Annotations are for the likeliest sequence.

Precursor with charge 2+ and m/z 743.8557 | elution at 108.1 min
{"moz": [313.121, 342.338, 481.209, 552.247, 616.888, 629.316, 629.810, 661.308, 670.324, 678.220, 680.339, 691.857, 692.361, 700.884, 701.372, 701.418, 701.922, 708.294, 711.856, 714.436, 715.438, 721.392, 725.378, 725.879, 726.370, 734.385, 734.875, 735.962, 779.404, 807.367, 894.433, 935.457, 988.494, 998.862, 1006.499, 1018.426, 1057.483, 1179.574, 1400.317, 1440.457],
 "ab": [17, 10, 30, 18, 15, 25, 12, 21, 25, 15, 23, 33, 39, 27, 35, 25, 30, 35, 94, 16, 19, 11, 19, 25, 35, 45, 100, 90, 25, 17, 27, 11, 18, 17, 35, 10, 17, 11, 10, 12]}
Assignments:
* 313.121 = y2
* 481.209 = y4
* 552.247 = y5
* 661.308 = b11 2+
* 680.339 = y6
* 708.294 = b5
* 711.856 = p-CH4SO 2+
* 779.404 = y7
* 807.367 = b6
* 894.433 = y8
* 935.457 = b7
* 988.494 = b8-H2O
* 1006.499 = b8
* 1057.483 = y9
* 1179.574 = y10-CH4SO
Ranked matches:
- KDWYDVKAPAM(+15.99)F (confidence 0.99)
Elemental formula: C70H99N15O19S | Monoisotopic mass: 1485.6962 Da | Bond coverage: 8 of 11 | Protein match: Small ribosomal subunit protein eS1 (RPS3A, P61247) | Residues whose order the peaks leave open: K1-W3, P9-A10

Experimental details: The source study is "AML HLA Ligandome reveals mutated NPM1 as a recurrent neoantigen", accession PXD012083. The material is from Homo sapiens. Sample details: material: peripheral blood mononuclear cells; clinical group: acute myeloid leukemia; extract: HLA-bound peptides (immunoprecipitation). Note that the peptides were measured with no protease digestion. Tandem mass spectra were obtained by CID.